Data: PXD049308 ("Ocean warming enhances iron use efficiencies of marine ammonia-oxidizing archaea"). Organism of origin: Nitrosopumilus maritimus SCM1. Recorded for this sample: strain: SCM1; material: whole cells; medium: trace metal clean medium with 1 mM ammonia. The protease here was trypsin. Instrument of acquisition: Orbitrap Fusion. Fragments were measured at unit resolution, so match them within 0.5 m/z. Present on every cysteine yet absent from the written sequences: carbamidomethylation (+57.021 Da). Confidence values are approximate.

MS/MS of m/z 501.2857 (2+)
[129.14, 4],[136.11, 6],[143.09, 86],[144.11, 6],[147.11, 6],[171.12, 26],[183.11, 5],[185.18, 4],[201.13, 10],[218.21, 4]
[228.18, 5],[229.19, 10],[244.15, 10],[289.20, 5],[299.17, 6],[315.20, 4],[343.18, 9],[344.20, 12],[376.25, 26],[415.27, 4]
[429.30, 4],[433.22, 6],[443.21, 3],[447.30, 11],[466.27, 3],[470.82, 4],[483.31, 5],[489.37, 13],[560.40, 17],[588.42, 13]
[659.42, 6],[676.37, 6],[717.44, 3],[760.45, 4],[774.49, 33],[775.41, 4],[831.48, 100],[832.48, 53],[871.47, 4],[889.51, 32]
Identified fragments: y1 +K 147.11, y2 +A 218.21, y3 +A 289.20, y4 +S 376.25, y5 +I 489.37, y6 +V 588.42, y7 +E 717.44, y8 +G 774.49, y9 +G 831.48, b2 +AV 171.12, b3 +G 228.18, y1-H2O 129.14, y2-NH3 201.13, a2 143.09, y8 isotope 775.41, y9 isotope 832.48
Likeliest peptide: AVGGEVISAAK [99%]
Molecular formula: C43H76N12O15; Calculated monoisotopic mass: 1000.5553 Da; Mass error: +1.5 ppm; Share of listed intensity explained: 68%; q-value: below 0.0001; Source protein: Large ribosomal subunit protein uL15 (rpl15, A9A598); Organism: Nitrosopumilus maritimus; Neutral mass: 1000.557 Da; Residues whose order the peaks leave open: A1-V2